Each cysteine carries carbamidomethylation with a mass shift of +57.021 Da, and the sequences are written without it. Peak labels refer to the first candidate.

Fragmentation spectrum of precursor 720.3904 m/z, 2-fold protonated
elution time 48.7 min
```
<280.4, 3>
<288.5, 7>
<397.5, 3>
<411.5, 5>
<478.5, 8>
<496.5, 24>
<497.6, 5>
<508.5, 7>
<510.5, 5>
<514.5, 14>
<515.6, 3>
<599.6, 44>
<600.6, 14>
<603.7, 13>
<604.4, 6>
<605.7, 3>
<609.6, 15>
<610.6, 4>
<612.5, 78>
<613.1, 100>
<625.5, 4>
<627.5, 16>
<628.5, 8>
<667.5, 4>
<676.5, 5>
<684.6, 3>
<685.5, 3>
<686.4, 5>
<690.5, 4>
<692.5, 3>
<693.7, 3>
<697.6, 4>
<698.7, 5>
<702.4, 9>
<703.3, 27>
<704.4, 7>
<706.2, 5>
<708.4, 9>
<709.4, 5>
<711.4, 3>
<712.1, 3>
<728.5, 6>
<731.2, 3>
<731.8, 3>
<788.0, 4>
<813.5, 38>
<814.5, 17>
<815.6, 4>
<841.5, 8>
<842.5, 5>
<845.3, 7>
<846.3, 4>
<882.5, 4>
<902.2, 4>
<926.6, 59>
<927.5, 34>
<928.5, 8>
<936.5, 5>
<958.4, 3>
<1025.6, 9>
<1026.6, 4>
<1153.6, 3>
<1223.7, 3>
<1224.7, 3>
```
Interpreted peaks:
- 288.5: y2
- 599.6: y5
- 813.5: y7
- 926.6: y8
- 1025.6: y9
- 1223.7: y11
- 612.5: y11²⁺
- 514.5: b5
- 627.5: b6
- 841.5: b8
- 603.7: y11-H2O²⁺
- 496.5: b5-H2O
- 609.6: b6-H2O
- 708.4: b7-H2O
- 497.6: b5-H2O+i
- 515.6: b5+i
- 600.6: y5+i
- 610.6: b6-H2O+i
- 628.5: b6+i
- 709.4: b7-H2O+i
- 814.5: y7+i
- 842.5: b8+i
- 927.5: y8+i
- 1026.6: y9+i
Leading candidate: SEPTVIVDPVDLR 99%
Modifications: none | Theoretical neutral mass: 1438.7668 Da | Bonds covered: 6 of 12 | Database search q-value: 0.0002 | Taxon: Chlamydomonas reinhardtii | Neutral mass: 1438.766 Da | Order not shown by the fragments: S1-E2, P3-T4, V7-D8, P9-D11, L12-R13

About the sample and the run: The sample comes from Chlamydomonas reinhardtii. Sample details: run type: fraction series; material: whole cells; fraction: 50. Digestion: trypsin. Fragmentation was done with CID. Fragment tolerance: 0.5 m/z.